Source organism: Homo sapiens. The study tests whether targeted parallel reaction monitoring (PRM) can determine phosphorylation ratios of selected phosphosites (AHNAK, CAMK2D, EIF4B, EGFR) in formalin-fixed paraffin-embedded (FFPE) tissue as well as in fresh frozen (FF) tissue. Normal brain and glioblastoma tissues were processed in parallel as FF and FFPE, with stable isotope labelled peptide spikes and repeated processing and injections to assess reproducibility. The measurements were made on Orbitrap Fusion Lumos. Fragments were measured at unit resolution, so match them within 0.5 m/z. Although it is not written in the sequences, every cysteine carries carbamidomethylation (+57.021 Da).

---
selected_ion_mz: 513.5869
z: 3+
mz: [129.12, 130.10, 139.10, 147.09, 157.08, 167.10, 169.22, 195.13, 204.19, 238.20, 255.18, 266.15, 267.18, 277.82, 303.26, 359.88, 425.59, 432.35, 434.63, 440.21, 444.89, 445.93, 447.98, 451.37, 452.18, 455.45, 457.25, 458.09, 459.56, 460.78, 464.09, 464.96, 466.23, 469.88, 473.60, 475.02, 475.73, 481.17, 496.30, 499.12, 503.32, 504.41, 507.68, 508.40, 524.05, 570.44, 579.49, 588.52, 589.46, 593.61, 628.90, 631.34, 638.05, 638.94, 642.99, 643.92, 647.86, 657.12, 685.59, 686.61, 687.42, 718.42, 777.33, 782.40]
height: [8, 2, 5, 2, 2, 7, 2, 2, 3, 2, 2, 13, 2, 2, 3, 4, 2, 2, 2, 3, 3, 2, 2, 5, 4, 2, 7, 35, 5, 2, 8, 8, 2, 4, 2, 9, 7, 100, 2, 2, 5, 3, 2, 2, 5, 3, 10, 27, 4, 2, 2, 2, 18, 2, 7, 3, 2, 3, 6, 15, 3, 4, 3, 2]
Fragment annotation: 147.09 is y1 +K | 204.19 is y2 +G | 303.26 is y3 +V | 503.32 is y5 +AE | 718.42 is y7 +SK | 359.88 is y7²⁺ | 588.52 is y11²⁺ | 638.05 is y12²⁺ +V | 686.61 is y13²⁺ +P | 458.09 is y13³⁺ | 464.96 is b13³⁺ | 129.12 is y1-H2O | 579.49 is y11-H2O²⁺ | 167.10 is b2-H3PO4 | 266.15 is b3-H3PO4 | 475.02 is b4-H2O | 469.88 is b9-H3PO4²⁺ | 481.17 is precursor-H3PO4³⁺
Call: S[+79.9663]PVEEAKSKAEVGK 0.99
Modified residues: phosphorylation on S1; Protein: Neurofilament medium polypeptide (NEFM, P07197); Residues: 685-698; Species: Homo sapiens; Precursor neutral mass: 1537.739 Da